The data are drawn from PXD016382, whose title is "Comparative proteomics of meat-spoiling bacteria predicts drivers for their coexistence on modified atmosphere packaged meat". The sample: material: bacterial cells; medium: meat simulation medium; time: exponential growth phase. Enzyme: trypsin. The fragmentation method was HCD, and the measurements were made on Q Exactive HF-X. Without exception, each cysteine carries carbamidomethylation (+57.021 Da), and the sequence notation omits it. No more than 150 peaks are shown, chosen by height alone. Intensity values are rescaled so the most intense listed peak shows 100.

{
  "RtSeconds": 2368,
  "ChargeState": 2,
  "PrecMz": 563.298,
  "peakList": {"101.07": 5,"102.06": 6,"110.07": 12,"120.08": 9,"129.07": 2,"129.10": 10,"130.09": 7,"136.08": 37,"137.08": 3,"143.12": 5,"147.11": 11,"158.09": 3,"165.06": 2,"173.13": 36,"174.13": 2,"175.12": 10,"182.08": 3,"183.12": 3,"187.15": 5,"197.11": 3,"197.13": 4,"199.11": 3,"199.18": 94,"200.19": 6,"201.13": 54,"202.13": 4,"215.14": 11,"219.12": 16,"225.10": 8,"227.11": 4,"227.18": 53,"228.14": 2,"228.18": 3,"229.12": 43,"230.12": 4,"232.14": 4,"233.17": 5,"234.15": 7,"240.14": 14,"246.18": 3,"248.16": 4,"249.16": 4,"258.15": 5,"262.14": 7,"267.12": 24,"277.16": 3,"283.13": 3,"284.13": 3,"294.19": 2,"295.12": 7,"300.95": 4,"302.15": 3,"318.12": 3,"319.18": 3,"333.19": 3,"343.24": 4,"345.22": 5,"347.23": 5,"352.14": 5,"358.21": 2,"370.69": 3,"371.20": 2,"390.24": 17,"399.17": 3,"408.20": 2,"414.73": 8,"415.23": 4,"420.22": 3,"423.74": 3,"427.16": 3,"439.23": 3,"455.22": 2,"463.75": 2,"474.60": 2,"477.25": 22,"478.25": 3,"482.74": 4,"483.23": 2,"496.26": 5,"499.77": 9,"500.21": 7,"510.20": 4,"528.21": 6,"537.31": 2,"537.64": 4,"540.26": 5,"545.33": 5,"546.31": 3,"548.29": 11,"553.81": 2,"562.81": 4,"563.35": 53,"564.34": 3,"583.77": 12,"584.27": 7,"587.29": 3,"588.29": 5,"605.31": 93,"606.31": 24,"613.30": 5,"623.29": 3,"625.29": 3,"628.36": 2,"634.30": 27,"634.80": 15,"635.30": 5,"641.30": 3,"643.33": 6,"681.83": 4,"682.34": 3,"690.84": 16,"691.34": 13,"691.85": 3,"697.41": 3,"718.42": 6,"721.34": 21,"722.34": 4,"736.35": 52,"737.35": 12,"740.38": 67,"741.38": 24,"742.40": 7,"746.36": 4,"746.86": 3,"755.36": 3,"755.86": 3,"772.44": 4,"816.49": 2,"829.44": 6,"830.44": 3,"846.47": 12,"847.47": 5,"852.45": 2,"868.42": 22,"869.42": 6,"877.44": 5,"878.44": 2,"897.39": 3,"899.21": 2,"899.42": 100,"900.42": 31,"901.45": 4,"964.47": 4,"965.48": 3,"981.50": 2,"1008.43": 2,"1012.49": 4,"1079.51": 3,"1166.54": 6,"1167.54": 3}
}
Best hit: LIYMGAGTSGR
Confidence in the match: near certain
Alternative assignments: none close
Elemental formula: C48H80N14O15S; Matched intensity: 43%; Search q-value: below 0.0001; Protein match: N-acetylmuramic acid 6-phosphate etherase (murQ, A0AAW8RF47); Residues: 65-75; Organism: Carnobacterium divergens
Fragment ions: 101.07 -> GA-CO internal | 129.07 -> GA internal | 136.08 -> imm. Y | 137.08 -> imm. Y M+1 | 158.09 -> y1-NH3+ | 175.12 -> y1+ | 199.18 -> a2+ | 200.19 -> a2+ M+1 | 227.18 -> b2+ | 228.18 -> b2+ M+1 | 232.14 -> y2+ | 249.16 -> IY-CO internal | 267.12 -> YM-CO internal | 277.16 -> IY internal | 295.12 -> YM internal | 302.15 -> y3-NH3+ | 319.18 -> y3+ | 352.14 -> YMG internal | 390.24 -> b3+ | 408.20 -> IYM internal | 420.22 -> y4+ | 477.25 -> y5+ | 478.25 -> y5+ M+1 | 548.29 -> y6+ | 587.29 -> y7-H2O+ | 588.29 -> y7-NH3+ | 605.31 -> y7+ | 606.31 -> y7+ M+1 | 736.35 -> y8+ | 737.35 -> y8+ M+1 | 899.42 -> y9+ | 900.42 -> y9+ M+1 | 1012.49 -> y10+